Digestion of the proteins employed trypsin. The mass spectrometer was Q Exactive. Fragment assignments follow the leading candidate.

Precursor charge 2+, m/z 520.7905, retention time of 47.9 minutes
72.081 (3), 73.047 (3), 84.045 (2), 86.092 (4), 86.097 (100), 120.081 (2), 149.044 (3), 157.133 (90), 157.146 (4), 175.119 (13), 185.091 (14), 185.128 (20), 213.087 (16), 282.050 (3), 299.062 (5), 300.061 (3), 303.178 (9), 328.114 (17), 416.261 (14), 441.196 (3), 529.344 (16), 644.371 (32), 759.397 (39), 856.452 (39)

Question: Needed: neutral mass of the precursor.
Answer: The value is 1039.566 Da, the product of (m/z − 1.00728) and 2.

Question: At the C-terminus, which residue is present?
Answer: That is arginine (R).

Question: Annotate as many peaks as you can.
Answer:
- imm. L/I, 86.097
- a2, 157.133
- y7, 856.452
- y6, 759.397
- y5, 644.371
- b2, 185.128
- int PDD, 328.114
- y4, 529.344
- int PD, 213.087
- y3, 416.261
- int PD-CO, 185.091
- y1, 175.119
- y2, 303.178
- int LPDD, 441.196
- imm. Q-NH3, 84.045

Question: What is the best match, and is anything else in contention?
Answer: ALPDDLLQR (0.99)

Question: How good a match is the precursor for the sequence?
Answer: Calculated m/z 520.7904 implies an error of +0.2 ppm.

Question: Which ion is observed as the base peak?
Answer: m/z 86.097 is labelled imm. L/I, which refers to the immonium ion of leucine or isoleucine.